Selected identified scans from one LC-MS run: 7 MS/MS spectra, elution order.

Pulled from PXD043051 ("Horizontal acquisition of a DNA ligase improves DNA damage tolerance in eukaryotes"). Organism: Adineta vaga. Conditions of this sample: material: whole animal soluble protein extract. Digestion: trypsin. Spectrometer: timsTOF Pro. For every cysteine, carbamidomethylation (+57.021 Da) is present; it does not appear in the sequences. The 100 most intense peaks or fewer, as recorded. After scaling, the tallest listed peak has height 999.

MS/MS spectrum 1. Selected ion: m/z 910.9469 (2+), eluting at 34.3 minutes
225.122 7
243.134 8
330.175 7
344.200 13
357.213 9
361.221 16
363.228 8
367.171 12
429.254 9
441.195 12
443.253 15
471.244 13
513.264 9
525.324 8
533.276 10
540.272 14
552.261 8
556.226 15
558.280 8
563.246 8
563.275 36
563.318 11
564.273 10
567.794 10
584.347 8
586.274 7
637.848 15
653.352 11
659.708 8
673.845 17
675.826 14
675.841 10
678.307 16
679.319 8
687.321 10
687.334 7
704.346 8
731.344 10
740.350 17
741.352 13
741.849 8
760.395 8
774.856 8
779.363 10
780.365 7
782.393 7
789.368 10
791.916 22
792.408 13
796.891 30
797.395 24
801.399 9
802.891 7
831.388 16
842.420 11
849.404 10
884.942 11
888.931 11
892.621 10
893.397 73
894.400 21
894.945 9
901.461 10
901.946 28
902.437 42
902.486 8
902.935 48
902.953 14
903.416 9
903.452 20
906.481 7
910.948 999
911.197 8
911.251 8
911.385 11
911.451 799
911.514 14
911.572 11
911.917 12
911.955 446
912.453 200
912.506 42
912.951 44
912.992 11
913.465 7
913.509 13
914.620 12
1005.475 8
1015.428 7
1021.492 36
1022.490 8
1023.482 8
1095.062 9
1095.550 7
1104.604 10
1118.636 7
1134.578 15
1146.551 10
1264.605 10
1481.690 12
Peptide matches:
* EVIESELKNTDSDSVR (confidence 0.99)
Calculated mass: 1819.8800 Da
Order not shown by the fragments: E1-V2, S12-D13, S14-R16
What each peak is: y3-NH3 = 344.200, y3 = 361.221, a4 = 443.253, b4 = 471.244, b9-NH3(2+) = 513.264, b5-H2O = 540.272, b5 = 558.280, y5 = 563.275, y10(2+) = 567.794, y12(2+) = 675.826, y6 = 678.307, b6 = 687.321, y13-H2O(2+) = 731.344, y13(2+) = 740.350, y7 = 779.363, y7 13C = 780.365, b7-H2O = 782.393, y14(2+) = 796.891, y14(2+) 13C = 797.395, y8 = 893.397, y8 13C = 894.400, prec-H2O(2+) = 901.946, prec-NH3(2+) = 902.437, prec-NH3(2+) 13C = 902.935, prec(2+) = 910.948, y9 = 1021.492, y9 13C = 1022.490, y10 = 1134.578

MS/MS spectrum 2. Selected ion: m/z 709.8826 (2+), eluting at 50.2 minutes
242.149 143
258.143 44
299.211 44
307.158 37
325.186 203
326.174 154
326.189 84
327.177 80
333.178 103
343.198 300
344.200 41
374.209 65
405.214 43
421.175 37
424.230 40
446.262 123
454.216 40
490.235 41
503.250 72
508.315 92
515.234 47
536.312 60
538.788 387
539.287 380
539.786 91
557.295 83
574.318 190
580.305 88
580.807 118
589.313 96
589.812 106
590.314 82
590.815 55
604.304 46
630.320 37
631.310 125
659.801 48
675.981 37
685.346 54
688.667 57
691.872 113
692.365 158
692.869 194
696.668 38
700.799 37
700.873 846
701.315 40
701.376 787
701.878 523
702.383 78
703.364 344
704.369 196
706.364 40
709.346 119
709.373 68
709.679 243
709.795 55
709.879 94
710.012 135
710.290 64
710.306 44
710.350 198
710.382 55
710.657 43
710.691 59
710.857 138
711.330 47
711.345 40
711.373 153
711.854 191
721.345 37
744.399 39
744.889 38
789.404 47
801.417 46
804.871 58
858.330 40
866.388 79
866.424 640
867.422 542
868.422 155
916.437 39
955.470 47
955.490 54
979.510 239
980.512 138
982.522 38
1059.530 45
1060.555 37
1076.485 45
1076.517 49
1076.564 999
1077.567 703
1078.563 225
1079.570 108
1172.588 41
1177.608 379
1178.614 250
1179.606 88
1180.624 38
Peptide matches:
* QLTPIYEQLGEK (confidence 0.99)
Calculated mass: 1417.7453 Da
Order not shown by the fragments: Q1-L2, G10-K12
What each peak is: b2 = 242.149, y2-H2O = 258.143, b3-H2O = 325.186, b3-NH3 = 326.174, b3-H2O 13C = 326.189, y3 = 333.178, b3 = 343.198, b3 13C = 344.200, int. PIY = 374.209, int. YEQ = 421.175, y4 = 446.262, int. PIYE = 503.250, b5-NH3 = 536.312, y9(2+) = 538.788, y9(2+) 13C = 539.287, y9(2+) 13C2 = 539.786, y5-NH3 = 557.295, y5 = 574.318, y10-H2O(2+) = 580.305, y10-H2O(2+) 13C = 580.807, y10(2+) = 589.313, y10(2+) 13C = 589.812, y10(2+) 13C2 = 590.314, y10(2+) 13C3 = 590.815, int. PIYEQ = 631.310, y6-H2O = 685.346, prec-H2O(2+) = 700.873, prec-H2O(2+) 13C = 701.376, prec-H2O(2+) 13C2 = 701.878, prec-H2O(2+) 13C3 = 702.383, y6 = 703.364, y6 13C = 704.369, prec(2+) = 709.879, int. PIYEQL = 744.399, y7 = 866.424, y7 13C = 867.422, y7 13C2 = 868.422, b8-H2O = 955.490, y8 = 979.510, y8 13C = 980.512, y9-NH3 = 1059.530, y9 = 1076.564, y9 13C = 1077.567, y9 13C2 = 1078.563, y9 13C3 = 1079.570, y10 = 1177.608, y10 13C = 1178.614

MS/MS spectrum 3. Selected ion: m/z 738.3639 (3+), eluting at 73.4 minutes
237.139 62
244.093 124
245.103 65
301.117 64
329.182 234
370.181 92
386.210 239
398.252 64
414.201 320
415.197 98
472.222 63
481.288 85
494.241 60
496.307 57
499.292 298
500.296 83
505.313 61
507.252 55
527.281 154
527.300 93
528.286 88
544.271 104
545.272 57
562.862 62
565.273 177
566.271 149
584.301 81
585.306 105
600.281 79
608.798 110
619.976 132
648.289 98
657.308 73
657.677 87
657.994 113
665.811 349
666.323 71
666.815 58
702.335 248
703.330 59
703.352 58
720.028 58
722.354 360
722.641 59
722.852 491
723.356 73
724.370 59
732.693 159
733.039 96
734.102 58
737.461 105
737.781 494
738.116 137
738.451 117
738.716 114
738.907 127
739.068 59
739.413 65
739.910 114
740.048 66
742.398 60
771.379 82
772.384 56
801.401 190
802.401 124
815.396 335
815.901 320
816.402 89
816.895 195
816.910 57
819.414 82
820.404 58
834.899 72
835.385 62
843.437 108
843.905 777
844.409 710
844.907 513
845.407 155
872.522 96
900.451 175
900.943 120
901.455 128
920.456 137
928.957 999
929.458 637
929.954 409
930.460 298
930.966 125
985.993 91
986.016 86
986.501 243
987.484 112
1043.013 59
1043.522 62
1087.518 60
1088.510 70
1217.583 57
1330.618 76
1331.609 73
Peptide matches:
* GADIGVGWVDQTGRVHFQDR (confidence 0.90)
Calculated mass: 2212.0774 Da
From protein: DOMON domain-containing protein (EDS130_LOCUS37117, A0A815LYU6)
Order not shown by the fragments: G1-A2, V6-R14, F17-R20
What each peak is: b3 = 244.093, b5 = 414.201, y4 = 565.273, y5 = 702.335, prec-NH3(3+) = 732.693, y6 = 801.401, y6 13C = 802.401, y15(2+) = 900.451, y16-NH3(2+) = 920.456, y16(2+) = 928.957, y16(2+) 13C = 929.458, y16(2+) 13C2 = 929.954, y16(2+) 13C3 = 930.460, y18(2+) = 1043.013, y18(2+) 13C = 1043.522

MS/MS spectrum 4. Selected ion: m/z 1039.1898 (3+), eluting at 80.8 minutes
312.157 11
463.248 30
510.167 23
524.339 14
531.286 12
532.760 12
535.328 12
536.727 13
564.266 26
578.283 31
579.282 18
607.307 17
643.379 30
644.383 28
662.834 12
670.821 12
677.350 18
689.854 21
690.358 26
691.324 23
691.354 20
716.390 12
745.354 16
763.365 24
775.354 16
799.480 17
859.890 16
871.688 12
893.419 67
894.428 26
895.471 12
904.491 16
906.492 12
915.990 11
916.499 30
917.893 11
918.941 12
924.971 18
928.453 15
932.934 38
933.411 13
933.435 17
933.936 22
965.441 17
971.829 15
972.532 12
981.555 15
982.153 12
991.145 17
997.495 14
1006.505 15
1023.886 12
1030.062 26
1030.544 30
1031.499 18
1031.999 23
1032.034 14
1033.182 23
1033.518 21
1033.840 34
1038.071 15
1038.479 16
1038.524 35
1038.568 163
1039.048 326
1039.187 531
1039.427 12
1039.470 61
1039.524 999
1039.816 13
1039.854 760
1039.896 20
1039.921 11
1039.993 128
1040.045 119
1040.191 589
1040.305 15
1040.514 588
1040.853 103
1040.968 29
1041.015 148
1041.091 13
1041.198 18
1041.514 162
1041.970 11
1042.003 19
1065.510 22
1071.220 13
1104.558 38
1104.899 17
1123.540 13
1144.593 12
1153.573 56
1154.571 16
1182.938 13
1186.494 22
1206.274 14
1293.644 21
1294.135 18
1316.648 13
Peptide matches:
* FRETGVITPTEFVAAGDFLVHHCPTWK (confidence 0.90)
Calculated mass: 3114.5386 Da
Order not shown by the fragments: F1-V6, I7-T8, P9-F12, V13-D17, F18-L19, P24-K27
What each peak is: y4 = 531.286, y8(2+) = 532.760, b11-H2O(2+) = 607.307, y10(2+) = 662.834, b12(2+) = 689.854, b6 = 690.358, y5 = 691.324, b8 = 904.491, y7 = 965.441, prec-H2O(3+) = 1033.182, prec-H2O(3+) 13C = 1033.518, prec(3+) = 1039.187, prec(3+) 13C = 1039.524, prec(3+) 13C2 = 1039.854, b21(2+) = 1144.593

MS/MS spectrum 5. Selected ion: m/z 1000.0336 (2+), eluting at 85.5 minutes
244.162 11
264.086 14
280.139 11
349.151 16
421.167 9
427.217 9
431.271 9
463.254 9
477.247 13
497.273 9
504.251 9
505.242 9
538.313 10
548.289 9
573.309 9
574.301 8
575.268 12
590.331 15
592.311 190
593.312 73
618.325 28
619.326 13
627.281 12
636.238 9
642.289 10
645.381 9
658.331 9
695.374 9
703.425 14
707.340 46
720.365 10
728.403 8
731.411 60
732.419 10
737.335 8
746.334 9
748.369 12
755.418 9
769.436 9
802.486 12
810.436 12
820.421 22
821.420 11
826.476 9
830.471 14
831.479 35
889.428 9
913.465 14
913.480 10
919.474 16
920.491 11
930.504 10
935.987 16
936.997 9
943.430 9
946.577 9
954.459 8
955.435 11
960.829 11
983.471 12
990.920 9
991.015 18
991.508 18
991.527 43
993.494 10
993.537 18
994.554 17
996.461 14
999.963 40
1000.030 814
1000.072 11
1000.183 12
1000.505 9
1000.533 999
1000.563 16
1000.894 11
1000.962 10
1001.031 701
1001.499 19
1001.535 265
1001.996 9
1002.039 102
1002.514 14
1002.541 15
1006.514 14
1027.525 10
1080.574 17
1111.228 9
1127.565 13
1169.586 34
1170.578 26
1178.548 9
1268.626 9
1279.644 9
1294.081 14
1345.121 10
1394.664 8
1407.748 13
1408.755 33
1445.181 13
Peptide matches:
* KGDGFLIVYSVIDPNSFK (confidence 0.99)
Calculated mass: 1998.0462 Da
Order not shown by the fragments: G2-F5, P14-K18
What each peak is: int. NSF = 349.151, int. IVYS = 463.254, y4-H2O = 477.247, b9(2+) = 497.273, b5 = 505.242, y5-H2O = 574.301, b11(2+) = 590.331, y5 = 592.311, y5 13C = 593.312, b6 = 618.325, b6 13C = 619.326, b13-H2O(2+) = 695.374, y6 = 707.340, b7 = 731.411, b7 13C = 732.419, a8 = 802.486, y7 = 820.421, y7 13C = 821.420, b8 = 830.471, y8 = 919.474, y17(2+) = 935.987, prec-H2O(2+) = 991.015, prec-H2O(2+) 13C = 991.508, prec-NH3(2+) = 991.527, b9 = 993.537, prec(2+) = 1000.030, y9 = 1006.514, b10 = 1080.574, y10 = 1169.586, b13 = 1407.748

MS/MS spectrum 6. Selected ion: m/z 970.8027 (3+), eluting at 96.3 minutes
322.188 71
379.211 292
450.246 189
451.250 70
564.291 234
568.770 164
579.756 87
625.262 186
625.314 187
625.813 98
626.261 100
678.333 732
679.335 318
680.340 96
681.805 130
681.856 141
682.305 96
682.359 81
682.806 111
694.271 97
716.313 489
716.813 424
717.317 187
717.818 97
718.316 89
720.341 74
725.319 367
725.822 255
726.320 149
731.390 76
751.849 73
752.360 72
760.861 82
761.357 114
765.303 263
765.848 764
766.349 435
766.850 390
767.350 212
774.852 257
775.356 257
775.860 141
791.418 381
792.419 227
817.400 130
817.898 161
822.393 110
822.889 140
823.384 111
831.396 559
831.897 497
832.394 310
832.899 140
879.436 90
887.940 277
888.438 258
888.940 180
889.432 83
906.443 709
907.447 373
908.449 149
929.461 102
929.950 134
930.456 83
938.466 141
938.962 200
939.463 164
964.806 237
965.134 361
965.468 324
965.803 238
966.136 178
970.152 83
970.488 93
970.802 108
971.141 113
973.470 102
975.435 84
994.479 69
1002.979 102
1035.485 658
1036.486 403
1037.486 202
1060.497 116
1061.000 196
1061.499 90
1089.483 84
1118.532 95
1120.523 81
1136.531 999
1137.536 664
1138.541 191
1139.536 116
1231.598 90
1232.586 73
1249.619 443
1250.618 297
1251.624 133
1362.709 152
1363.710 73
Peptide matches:
* FYDMHAPLNCLSVLLTEDINNAGFR (confidence 0.99)
Calculated mass: 2909.3840 Da
Order not shown by the fragments: F1-H5, P7-L8, F24-R25
What each peak is: y2 = 322.188, y3 = 379.211, y4 = 450.246, y4 13C = 451.250, y5 = 564.291, y10(2+) = 568.770, b10(2+) = 625.262, y11(2+) = 625.314, y11(2+) 13C = 625.813, y6 = 678.333, y6 13C = 679.335, y6 13C2 = 680.340, b11(2+) = 681.805, y12(2+) = 681.856, b11(2+) 13C = 682.305, y12(2+) 13C = 682.359, b11(2+) 13C2 = 682.806, b5 = 694.271, b12-H2O(2+) = 716.313, b12-H2O(2+) 13C = 716.813, b12-H2O(2+) 13C2 = 717.317, b12-H2O(2+) 13C3 = 717.818, b12(2+) = 725.319, b12(2+) 13C = 725.822, b12(2+) 13C2 = 726.320, y13(2+) = 731.390, b6 = 765.303, b13-H2O(2+) = 765.848, b13-H2O(2+) 13C = 766.349, b13-H2O(2+) 13C2 = 766.850, b13-H2O(2+) 13C3 = 767.350, b13(2+) = 774.852, b13(2+) 13C = 775.356, b13(2+) 13C2 = 775.860, y7 = 791.418, y7 13C = 792.419, b14-H2O(2+) = 822.393, b14-NH3(2+) = 822.889, b14-NH3(2+) 13C = 823.384, b14(2+) = 831.396, b14(2+) 13C = 831.897, b14(2+) 13C2 = 832.394, b14(2+) 13C3 = 832.899, b15(2+) = 887.940, b15(2+) 13C = 888.438, b15(2+) 13C2 = 888.940, y8 = 906.443, y8 13C = 907.447, y8 13C2 = 908.449, b16-H2O(2+) = 929.461, b16-NH3(2+) = 929.950, b16-NH3(2+) 13C = 930.456, b16(2+) = 938.466, b16(2+) 13C = 938.962, b16(2+) 13C2 = 939.463, prec-H2O(3+) = 964.806, prec-H2O(3+) 13C = 965.134, prec-H2O(3+) 13C2 = 965.468, prec-H2O(3+) 13C3 = 965.803, prec(3+) = 970.802, prec(3+) 13C = 971.141, b8 = 975.435, b17-NH3(2+) = 994.479, b17(2+) = 1002.979, y9 = 1035.485, y9 13C = 1036.486, y9 13C2 = 1037.486, b18(2+) = 1060.497, b18(2+) 13C = 1061.000, b18(2+) 13C2 = 1061.499, b9 = 1089.483, y10-H2O = 1118.532, y10 = 1136.531, y10 13C = 1137.536, y10 13C2 = 1138.541, y10 13C3 = 1139.536, y11 = 1249.619, y11 13C = 1250.618, y11 13C2 = 1251.624, y12 = 1362.709, y12 13C = 1363.710

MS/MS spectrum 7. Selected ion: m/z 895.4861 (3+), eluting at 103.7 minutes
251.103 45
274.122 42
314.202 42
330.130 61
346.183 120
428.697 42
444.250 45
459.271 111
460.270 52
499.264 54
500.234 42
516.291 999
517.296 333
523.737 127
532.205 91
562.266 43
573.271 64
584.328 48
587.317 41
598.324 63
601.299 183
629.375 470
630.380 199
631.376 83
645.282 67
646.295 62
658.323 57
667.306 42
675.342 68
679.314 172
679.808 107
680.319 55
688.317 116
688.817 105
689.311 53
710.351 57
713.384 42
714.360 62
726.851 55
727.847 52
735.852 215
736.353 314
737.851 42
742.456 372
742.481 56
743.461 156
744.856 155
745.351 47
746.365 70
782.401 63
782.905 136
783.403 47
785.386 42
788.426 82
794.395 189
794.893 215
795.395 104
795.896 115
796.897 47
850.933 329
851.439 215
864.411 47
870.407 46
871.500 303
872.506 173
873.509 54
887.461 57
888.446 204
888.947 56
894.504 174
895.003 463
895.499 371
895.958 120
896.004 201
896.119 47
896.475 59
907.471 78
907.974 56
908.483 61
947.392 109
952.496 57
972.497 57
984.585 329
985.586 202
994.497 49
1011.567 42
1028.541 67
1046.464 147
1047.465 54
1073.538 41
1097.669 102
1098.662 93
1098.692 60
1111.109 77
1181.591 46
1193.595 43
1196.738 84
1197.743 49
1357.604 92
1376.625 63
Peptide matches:
* LCVDLGCEVVETLVIIELLGLNGR (confidence 0.99)
Calculated mass: 2683.4289 Da
Order not shown by the fragments: L1-C2, V3-L5, C7-E8, V10-L13, N22-R24
What each peak is: b2 = 274.122, y3 = 346.183, y4 = 459.271, y4 13C = 460.270, y5-NH3 = 499.264, y5 = 516.291, y5 13C = 517.296, b5 = 601.299, y6 = 629.375, y6 13C = 630.380, b6 = 658.323, y7 = 742.456, y7 13C = 743.461, y8 = 871.500, y8 13C = 872.506, y8 13C2 = 873.509, b8 = 947.392, y9 = 984.585, y9 13C = 985.586, b9 = 1046.464, b9 13C = 1047.465, y10 = 1097.669, y11 = 1196.738, y11 13C = 1197.743, b12-H2O = 1357.604